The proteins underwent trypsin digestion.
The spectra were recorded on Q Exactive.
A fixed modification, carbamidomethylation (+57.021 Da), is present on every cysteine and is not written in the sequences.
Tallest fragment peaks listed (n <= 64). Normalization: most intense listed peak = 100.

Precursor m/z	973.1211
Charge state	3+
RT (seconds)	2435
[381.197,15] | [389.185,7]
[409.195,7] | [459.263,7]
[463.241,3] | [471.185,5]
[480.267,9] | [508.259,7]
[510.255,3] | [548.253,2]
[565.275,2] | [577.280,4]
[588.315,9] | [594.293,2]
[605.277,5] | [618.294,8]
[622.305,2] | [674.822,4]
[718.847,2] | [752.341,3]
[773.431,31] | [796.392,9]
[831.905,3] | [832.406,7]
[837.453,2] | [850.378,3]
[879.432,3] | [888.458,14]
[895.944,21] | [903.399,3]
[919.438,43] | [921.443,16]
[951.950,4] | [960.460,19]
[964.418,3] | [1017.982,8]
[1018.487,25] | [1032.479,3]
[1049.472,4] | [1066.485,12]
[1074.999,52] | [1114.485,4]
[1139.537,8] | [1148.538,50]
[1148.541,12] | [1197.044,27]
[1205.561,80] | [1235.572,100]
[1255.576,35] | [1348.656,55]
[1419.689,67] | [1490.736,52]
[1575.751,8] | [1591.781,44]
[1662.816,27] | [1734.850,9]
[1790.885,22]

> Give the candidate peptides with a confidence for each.
GFGFVNFNDEGAATAAISEMDGKELNGR (99%)

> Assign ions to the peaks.
y4 = 459.263, y5 = 588.315, y7 = 773.431, y8 = 888.458, y9^2 = 510.255, y10 = 1148.538, y11 = 1235.572, y11^2 = 618.294, y12 = 1348.656, y12^2 = 674.822, y13 = 1419.689, y14 = 1490.736, y15 = 1591.781, y15^2 = 796.392, y16 = 1662.816, y16^2 = 831.905, y18 = 1790.885, y18^2 = 895.944, y19^2 = 960.460, y20^2 = 1017.982, y21^2 = 1074.999, y23^2 = 1205.561, b4 = 409.195, b5 = 508.259, b6 = 622.305, y19-NH3^2 = 951.950, y21-NH3^2 = 1066.485, y22-H2O^2 = 1139.537, y23-NH3^2 = 1197.044, b6-NH3 = 605.277, b7-NH3 = 752.341